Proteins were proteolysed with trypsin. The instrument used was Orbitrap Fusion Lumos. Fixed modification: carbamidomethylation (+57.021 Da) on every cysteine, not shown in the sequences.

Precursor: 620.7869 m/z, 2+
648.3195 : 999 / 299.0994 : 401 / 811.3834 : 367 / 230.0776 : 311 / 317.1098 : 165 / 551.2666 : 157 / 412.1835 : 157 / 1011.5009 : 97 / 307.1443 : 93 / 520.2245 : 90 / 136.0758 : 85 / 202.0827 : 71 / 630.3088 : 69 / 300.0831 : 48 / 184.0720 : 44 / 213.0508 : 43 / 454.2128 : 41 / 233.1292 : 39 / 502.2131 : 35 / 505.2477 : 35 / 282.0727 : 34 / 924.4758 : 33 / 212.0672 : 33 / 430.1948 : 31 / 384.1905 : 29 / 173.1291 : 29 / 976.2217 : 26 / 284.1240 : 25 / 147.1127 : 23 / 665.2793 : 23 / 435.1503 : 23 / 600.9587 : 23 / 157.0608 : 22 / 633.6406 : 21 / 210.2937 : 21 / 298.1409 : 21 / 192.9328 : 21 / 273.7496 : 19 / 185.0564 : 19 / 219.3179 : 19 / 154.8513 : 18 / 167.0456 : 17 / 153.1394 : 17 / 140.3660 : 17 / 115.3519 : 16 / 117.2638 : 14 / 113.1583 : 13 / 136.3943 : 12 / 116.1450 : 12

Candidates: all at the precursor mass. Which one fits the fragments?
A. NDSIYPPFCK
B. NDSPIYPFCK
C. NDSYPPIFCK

Answer: A

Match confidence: 99%
Peak assignments:
  648.3195 y(5)
  299.0994 b(3)-H2O
  811.3834 y(6)
  230.0776 b(2)
  317.1098 b(3)
  551.2666 y(4)
  412.1835 b(4)-H2O
  1011.5009 y(8)
  307.1443 y(2)
  136.0758 imm(Y)
  202.0827 a(2)
  300.0831 b(3)-NH3
  213.0508 b(2)-NH3
  454.2128 y(3)
  502.2131 PPFC internal
  505.2477 YPPF internal
  924.4758 y(7)
  212.0672 b(2)-H2O
  430.1948 b(4)
  147.1127 y(1)